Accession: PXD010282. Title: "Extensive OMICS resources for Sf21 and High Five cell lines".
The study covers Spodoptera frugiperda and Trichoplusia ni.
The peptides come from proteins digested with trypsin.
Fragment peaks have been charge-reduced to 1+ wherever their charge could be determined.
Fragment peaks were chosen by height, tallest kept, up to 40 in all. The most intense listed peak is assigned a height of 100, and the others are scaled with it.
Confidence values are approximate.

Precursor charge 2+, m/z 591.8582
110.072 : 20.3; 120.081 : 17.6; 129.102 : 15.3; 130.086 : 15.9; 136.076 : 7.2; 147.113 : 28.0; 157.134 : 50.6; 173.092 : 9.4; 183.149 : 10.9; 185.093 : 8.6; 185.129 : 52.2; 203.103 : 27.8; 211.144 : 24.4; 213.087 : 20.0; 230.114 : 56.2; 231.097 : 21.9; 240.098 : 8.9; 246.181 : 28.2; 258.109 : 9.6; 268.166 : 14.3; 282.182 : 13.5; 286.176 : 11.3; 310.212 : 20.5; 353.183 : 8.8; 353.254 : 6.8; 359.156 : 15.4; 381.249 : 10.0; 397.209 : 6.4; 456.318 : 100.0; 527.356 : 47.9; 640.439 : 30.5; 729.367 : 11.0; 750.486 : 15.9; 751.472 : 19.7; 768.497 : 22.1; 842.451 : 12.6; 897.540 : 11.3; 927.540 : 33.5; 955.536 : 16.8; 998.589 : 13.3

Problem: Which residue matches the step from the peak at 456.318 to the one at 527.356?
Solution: The step is 71.038; alanine (A) has residue mass 71.037 and matches it.

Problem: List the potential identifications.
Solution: LATEQIAPLVK, probability 99%

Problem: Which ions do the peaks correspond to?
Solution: 147.11 is y1+; 246.18 is y2+; 456.32 is y4+; 527.36 is y5+; 640.44 is y6+; 768.50 is y7+; 897.54 is y8+; 998.59 is y9+; 185.13 is b2+; 286.18 is b3+; 129.10 is y1-H2O+; 130.09 is y1-NH3+; 751.47 is y7-NH3+; 268.17 is b3-H2O+; 397.21 is b4-H2O+; 157.13 is a2+; 173.09 is int(AT); 183.15 is int(PL-CO); 203.10 is int(TE-CO); 211.14 is int(PL); 213.09 is int(TE-H2O); 230.11 is int(EQ-CO); 231.10 is int(TE); 240.10 is int(EQ-H2O); 258.11 is int(EQ); 282.18 is int(IAP); 310.21 is int(PLV); 359.16 is int(TEQ); 381.25 is int(APLV)

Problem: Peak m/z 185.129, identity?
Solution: m/z 185.129 represents b2+, namely the first 2 residues (LA), charge 1+.